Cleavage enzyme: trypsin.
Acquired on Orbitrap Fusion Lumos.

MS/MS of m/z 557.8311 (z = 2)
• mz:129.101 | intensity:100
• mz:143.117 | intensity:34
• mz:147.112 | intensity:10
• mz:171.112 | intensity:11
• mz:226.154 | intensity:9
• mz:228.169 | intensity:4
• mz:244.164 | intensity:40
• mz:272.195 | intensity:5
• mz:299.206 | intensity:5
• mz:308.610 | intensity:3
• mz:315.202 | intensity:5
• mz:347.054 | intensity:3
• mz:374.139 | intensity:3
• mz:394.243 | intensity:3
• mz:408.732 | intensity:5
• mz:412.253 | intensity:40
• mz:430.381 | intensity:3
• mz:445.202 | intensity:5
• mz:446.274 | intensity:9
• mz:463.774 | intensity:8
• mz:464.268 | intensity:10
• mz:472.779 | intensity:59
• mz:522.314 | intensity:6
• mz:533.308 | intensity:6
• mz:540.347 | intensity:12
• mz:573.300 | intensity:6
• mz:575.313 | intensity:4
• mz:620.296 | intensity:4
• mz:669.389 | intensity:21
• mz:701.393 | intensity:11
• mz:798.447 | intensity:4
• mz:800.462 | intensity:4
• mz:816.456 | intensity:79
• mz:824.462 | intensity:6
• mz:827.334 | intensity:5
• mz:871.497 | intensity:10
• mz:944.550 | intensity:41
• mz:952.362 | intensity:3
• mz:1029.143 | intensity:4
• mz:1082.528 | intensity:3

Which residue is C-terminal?
Residue: lysine (K).

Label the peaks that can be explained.
y1 +K 147.112, y2 +P 244.164, y3 +A 315.202, y4 +P 412.253, y5 +K 540.347, y6 +E 669.389, y7 +F 816.456, y7 2+ 408.732, y8 +K 944.550, y8 2+ 472.779, y9 2+ +V 522.314, b2 +AV 171.112, b3 +K 299.206, b4 +F 446.274, b5 +E 575.313, b7 +KP 800.462, b8 +A 871.497, y1-H2O 129.101, y2-H2O 226.154, y4-H2O 394.243, y7-H2O 798.447, y8-H2O 2+ 463.774, y8-NH3 2+ 464.268, a2 143.117, int VK 228.169, int KFEK 533.308

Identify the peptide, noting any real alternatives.
AVKFEKPAPK
ID confidence: almost certain, 99%
Other candidates: -

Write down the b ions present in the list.
b2, b3, b4, b5, b7 and b8.

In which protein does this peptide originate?
Electron transfer flavoprotein subunit beta (Fjoh_1474, A5FJW1), residues 214 to 223.